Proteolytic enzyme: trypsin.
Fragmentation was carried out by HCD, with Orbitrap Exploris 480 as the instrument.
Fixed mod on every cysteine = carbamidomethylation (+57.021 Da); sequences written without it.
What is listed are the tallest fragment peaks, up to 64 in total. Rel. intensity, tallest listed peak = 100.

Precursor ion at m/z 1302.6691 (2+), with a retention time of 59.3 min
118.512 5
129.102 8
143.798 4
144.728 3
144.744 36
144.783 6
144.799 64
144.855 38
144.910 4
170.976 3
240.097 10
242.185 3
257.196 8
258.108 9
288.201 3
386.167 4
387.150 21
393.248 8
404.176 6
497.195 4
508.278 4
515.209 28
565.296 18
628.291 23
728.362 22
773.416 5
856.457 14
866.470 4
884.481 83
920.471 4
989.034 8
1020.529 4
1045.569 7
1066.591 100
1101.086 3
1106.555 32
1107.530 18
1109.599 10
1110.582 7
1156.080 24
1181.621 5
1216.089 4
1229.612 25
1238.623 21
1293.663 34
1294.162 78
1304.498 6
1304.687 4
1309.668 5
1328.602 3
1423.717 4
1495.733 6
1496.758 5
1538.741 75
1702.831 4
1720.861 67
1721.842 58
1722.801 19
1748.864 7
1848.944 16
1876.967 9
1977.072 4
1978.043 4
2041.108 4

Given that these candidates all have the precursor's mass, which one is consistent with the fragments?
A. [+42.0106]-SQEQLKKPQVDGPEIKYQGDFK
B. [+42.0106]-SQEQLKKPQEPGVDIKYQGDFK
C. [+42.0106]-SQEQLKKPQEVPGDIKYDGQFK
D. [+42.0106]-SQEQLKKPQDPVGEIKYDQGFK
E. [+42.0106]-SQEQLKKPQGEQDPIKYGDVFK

Answer: E

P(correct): 99%
Assigned peaks: 129.102 (y1-H2O) | 240.097 (b2-H2O) | 242.185 (internal LK) | 257.196 (internal KK) | 258.108 (b2) | 386.167 (internal QEQ) | 387.150 (b3) | 393.248 (y3) | 497.195 (b4-H2O) | 508.278 (y4) | 515.209 (b4) | 565.296 (y5) | 628.291 (b5) | 728.362 (y6) | 856.457 (y7) | 866.470 (b7-H2O) | 884.481 (b7) | 989.034 (y17^2) | 1020.529 (b17^2) | 1045.569 (y18^2) | 1066.591 (y9) | 1101.086 (y19-NH3^2) | 1106.555 (b19^2) | 1109.599 (b9) | 1156.080 (b20^2) | 1181.621 (y10) | 1229.612 (b21^2) | 1293.663 (prec-H2O^2) | 1294.162 (prec-NH3^2) | 1309.668 (y11) | 1423.717 (b12) | 1495.733 (y13) | 1538.741 (b13) | 1702.831 (y15-H2O) | 1720.861 (y15) | 1748.864 (b15) | 1848.944 (y16) | 1876.967 (b16) | 1977.072 (y17)